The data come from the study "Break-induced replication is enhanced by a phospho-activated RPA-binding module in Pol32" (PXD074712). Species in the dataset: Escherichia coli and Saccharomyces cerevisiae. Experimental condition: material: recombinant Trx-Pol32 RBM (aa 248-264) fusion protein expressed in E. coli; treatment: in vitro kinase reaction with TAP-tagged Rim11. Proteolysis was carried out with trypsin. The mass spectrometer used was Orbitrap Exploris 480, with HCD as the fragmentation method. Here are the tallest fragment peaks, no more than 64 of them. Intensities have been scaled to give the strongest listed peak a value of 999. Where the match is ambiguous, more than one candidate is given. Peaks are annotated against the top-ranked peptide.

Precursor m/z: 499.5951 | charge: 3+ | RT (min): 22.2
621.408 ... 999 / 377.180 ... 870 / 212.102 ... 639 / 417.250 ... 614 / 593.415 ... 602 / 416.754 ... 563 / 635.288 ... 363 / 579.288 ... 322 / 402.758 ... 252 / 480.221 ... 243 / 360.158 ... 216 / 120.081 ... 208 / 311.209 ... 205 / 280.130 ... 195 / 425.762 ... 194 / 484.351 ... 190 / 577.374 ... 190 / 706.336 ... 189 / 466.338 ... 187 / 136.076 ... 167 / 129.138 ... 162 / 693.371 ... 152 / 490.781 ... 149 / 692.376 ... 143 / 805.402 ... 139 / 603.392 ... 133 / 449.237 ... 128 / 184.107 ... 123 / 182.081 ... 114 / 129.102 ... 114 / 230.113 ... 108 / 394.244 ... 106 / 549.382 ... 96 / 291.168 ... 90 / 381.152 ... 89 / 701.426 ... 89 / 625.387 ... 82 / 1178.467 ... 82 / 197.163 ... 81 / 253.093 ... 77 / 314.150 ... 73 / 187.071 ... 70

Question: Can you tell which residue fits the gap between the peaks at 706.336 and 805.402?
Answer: They sit 99.066 apart, and that matches valine (V) (residue mass 99.068).

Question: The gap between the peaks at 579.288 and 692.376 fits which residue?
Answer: A residue mass of 113.084, that of leucine or isoleucine (L/I), matches the observed gap of 113.088.

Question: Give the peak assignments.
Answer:
129.10  y1-H2O+
253.09  b2+
291.17  y3+
381.15  b3+
449.24  y5+
480.22  b4+
579.29  b5+
635.29  y7+
692.38  b6+
706.34  y8+
805.40  y9+

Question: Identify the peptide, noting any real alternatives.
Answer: DHQVVIVAGETGSGK
Posterior probability: 0.99

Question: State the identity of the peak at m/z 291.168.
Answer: The ion observed at m/z 291.168 is y3+. It represents the last 3 residues (SGK), charge 1+.

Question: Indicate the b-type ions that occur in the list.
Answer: b2, b3, b4, b5 and b6.

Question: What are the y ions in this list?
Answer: y3, y5, y7, y8 and y9.

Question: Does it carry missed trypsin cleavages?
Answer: The peptide contains none.